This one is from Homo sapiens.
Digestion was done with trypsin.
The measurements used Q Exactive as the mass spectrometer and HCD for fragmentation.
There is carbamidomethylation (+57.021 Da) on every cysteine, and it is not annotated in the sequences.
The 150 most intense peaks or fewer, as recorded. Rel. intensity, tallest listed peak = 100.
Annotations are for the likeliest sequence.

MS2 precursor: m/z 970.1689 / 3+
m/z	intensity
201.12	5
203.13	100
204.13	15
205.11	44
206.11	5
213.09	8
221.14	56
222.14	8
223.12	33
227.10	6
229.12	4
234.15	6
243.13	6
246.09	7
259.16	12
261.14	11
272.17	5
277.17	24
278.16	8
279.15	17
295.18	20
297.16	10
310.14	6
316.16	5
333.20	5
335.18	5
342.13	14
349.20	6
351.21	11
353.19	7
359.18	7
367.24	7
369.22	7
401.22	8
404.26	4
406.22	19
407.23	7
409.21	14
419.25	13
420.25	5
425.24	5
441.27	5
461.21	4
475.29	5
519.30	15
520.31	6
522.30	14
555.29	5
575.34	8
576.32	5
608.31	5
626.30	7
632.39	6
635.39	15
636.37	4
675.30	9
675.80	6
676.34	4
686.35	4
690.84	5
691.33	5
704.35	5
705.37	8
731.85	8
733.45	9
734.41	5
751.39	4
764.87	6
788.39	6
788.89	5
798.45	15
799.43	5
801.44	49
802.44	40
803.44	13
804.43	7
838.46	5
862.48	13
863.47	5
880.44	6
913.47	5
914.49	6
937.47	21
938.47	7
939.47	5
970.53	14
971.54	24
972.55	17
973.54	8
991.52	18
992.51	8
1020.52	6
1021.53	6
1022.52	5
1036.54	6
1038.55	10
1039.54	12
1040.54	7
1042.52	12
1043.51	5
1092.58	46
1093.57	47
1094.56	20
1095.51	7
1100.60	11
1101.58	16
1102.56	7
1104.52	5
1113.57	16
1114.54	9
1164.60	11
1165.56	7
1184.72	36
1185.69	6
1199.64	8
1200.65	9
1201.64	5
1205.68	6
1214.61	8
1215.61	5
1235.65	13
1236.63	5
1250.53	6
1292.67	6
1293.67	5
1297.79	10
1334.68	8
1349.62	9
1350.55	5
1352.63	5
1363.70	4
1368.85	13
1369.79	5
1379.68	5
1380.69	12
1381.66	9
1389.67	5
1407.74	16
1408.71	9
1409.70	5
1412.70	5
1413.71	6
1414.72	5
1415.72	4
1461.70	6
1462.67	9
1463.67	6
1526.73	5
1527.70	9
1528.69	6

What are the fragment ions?
278.16	y2 +MK
406.22	y4 +GA
519.30	y5 +L
632.39	y6 +I
733.45	y7 +T
862.48	y8 +E
991.52	y9 +E
1092.58	y10 +T
1205.68	y11 +I
1292.67	y12 +S
1407.74	y13 +D
804.43	y15^2+ +SL
213.09	b2 +DP
310.14	b3 +P
409.21	b4 +V
522.30	b5 +I
635.39	b6 +L
798.45	b7 +Y
913.47	b8 +D
1042.52	b9 +E
1113.57	b10 +A
1214.61	b11 +T
261.14	y2-NH3
1215.61	b11 M+1
1293.67	y12 M+1

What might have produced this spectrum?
{"DPPVILYDEATSSLDSITEETILGAMK": "high, 99%"}

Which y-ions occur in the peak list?
y2, y4, y5, y6, y7, y8, y9, y10, y11, y12, y13 and y15.

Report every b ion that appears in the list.
b2, b3, b4, b5, b6, b7, b8, b9, b10 and b11.

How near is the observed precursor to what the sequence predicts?
The m/z calculates to 970.1510, so the error is +18.5 ppm.